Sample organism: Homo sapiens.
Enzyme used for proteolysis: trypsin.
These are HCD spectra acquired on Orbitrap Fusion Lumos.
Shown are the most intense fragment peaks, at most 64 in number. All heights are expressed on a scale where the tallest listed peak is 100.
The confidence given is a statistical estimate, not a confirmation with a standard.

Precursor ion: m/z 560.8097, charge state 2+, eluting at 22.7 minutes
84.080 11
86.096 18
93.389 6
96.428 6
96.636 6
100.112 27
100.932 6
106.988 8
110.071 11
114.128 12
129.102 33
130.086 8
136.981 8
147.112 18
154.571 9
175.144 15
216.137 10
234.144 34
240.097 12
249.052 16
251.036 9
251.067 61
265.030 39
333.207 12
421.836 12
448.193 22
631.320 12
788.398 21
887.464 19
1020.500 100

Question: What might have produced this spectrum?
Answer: [-17.0265]-QQAHIQVVSK - very high

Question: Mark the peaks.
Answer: 84.080 [imm. K-NH3] | 86.096 [imm. L/I] | 110.071 [imm. H] | 129.102 [y1-H2O] | 130.086 [y1-NH3] | 147.112 [y1] | 216.137 [y2-H2O] | 234.144 [y2] | 240.097 [b2] | 333.207 [y3] | 448.193 [b4] | 788.398 [b7] | 887.464 [b8]